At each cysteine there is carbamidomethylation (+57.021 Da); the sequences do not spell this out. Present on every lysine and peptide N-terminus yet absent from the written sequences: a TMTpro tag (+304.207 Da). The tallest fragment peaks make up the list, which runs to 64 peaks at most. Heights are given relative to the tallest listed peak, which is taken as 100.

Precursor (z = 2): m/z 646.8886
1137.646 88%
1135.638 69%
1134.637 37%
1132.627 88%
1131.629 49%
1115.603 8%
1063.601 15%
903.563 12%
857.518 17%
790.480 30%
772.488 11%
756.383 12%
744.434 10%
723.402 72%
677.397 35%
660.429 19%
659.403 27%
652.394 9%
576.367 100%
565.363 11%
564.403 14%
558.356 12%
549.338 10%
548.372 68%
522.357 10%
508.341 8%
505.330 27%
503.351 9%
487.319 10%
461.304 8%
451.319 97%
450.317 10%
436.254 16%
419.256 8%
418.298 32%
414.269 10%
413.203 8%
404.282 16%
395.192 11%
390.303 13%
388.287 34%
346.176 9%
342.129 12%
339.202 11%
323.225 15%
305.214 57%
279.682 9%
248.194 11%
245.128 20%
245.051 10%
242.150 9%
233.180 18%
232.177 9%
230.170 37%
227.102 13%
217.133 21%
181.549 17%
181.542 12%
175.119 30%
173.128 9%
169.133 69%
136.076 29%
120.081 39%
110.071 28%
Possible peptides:
* MLQLIQSR (prob. 90%)
Mods: only the fixed ones
Chemical formula: C50[13C]7H102N14[15N]2O15S
Calculated monoisotopic mass: 1291.7607 Da
Intensity explained: 13%
Backbone bonds with an ion: 6 of 7
From protein: Endoplasmic reticulum-Golgi intermediate compartment protein 2 (Ergic2, Q9CR89)
Organism: Mus musculus
Fragment matches:
305.21  intact tag
677.40  b_3
790.48  b_4
175.12  y_1
857.52  y_7
436.25  b_1
903.56  b_5
549.34  b_2
744.43  y_6

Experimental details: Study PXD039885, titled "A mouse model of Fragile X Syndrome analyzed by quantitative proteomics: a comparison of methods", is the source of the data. Derived from Mus musculus. Conditions of this sample: material: cerebellum; tmt mix: wild type and Fmr1 knockout. Proteins were subjected to digestion with trypsin. Mass spectrometer: Orbitrap Eclipse. Fragmentation method: HCD.